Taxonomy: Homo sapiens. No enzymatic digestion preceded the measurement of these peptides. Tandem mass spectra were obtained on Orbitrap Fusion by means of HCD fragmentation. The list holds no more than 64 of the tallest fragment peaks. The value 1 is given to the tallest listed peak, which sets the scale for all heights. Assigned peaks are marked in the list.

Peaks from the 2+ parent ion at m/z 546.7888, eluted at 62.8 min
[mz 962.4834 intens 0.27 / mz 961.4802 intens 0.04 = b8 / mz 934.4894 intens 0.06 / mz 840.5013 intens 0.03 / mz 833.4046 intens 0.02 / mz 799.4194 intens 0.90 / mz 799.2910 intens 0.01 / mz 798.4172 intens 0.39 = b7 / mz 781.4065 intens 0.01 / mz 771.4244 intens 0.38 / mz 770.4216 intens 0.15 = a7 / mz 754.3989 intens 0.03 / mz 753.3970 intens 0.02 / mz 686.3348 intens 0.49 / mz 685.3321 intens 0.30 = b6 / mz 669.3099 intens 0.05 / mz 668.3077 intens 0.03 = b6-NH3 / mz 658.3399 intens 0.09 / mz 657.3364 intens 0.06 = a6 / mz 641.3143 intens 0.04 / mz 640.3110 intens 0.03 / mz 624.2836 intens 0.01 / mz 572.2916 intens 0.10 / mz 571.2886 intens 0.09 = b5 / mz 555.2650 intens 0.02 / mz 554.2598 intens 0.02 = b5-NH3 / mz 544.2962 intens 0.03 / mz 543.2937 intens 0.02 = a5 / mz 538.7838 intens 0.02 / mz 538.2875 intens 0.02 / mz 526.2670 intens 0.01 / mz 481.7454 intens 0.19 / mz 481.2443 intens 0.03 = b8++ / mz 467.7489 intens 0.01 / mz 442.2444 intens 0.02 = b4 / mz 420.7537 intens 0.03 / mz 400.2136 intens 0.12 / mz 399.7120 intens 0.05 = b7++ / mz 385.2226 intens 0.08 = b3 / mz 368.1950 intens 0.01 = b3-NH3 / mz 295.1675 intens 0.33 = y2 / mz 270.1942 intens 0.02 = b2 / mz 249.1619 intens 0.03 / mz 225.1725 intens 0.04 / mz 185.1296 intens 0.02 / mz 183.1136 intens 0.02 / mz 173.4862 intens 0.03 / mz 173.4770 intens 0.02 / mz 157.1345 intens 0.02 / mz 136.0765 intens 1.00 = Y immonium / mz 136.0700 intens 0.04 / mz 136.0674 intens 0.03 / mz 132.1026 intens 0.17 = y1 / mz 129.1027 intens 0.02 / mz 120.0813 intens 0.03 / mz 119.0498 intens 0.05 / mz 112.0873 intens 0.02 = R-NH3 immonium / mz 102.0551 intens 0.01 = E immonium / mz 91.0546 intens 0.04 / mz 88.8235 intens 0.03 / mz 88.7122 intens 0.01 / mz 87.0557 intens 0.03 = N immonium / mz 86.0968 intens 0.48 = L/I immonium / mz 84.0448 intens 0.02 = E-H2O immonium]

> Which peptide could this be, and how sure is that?
1. RLDGENIYI (99%)

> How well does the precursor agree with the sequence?
The mass error is +1.8 ppm, as the calculated m/z is 546.7878.

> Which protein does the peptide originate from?
Protein 4.1 (EPB41, P11171), residues 653 to 661.